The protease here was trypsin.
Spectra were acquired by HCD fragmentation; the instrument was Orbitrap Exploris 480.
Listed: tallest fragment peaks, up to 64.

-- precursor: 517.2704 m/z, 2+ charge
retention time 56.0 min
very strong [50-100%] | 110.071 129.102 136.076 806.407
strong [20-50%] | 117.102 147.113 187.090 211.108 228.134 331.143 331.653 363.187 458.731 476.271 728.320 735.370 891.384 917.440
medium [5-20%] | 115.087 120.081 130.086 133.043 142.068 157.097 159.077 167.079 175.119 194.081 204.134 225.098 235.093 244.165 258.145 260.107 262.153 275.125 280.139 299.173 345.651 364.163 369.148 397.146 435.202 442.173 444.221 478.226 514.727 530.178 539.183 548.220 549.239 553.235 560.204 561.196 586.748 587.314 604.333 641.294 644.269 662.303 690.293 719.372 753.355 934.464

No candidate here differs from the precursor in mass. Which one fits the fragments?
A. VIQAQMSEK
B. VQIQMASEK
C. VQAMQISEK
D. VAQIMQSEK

Option C: VQAMQISEK.

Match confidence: 0.99
Peak labels:
y1-H2O: 129.10
y1-NH3: 130.09
y1: 147.11
b2-NH3: 211.11
b2: 228.13
y2-H2O: 258.15
b3: 299.17
internal-QAM: 331.14
y3: 363.19
y8-H2O^2: 458.73
y4: 476.27
y5: 604.33
y6: 735.37
y7: 806.41
y8-NH3: 917.44
y8: 934.46